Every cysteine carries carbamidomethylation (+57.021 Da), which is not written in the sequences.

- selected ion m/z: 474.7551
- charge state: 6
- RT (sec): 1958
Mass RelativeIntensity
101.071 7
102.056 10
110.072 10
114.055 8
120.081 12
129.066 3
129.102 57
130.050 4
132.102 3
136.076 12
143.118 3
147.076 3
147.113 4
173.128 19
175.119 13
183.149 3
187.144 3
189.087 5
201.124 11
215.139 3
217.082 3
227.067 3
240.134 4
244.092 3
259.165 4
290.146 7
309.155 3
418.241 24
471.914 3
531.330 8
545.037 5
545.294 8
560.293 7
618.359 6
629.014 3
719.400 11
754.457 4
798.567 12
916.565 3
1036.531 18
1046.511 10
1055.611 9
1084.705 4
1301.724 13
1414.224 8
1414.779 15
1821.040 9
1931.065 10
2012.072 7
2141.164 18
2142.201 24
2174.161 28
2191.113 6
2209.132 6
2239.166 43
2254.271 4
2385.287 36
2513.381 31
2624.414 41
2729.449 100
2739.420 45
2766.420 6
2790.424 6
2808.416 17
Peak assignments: 102.056 = immonium E; 173.128 = int. LS-CO; 175.119 = y1+; 189.087 = int. TS; 201.124 = int. LS; 217.082 = int. SE; 244.092 = int. NE; 290.146 = y2+; 418.241 = y3+; 471.914 = p-NH3^6; 531.330 = y4+; 618.359 = y5+; 719.400 = y6+; 1301.724 = y11+; 2142.201 = y18+; 2209.132 = b19-NH3+; 2385.287 = y20+; 2513.381 = y21+; 2624.414 = y22-H2O+; 2729.449 = y23+
Peptide call: NSEKNESKRNLELPRLSETSIKDR, confident
PTMs: none; Formula: C117H203N39O43; Monoisotopic mass: 2842.4897 Da; Precursor mass error: -1.0 ppm; Intensity explained: 45%; Species: Mus musculus; Order not shown by the fragments: S2-E3, N5-E6, S7-L13, P14-E18

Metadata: The sample analysed here came from Mus musculus. Peptidomics of mouse enteroendocrine cells (FACS-purified NeuroD1/YFP-positive cells), gastrointestinal tissue and primary intestinal culture supernatants to identify novel gut-derived peptides. Designs include regional comparison along the gut, basal versus forskolin/IBMX/glucose-stimulated secretion, and lean versus high fat diet-fed mice. Selected candidate peptides were then tested in vivo for effects on glucose tolerance. FACS-sorted cells or tissue homogenised in 6 M guanidine HCl, 80% acetonitrile precipitation, HLB µElution SPE, reduction and alkylation; nano-flow LC-MS/MS on Q Exactive Plus, data-dependent acquisition, PEAKS identification. The spectra come from peptides that were not subjected to protease digestion.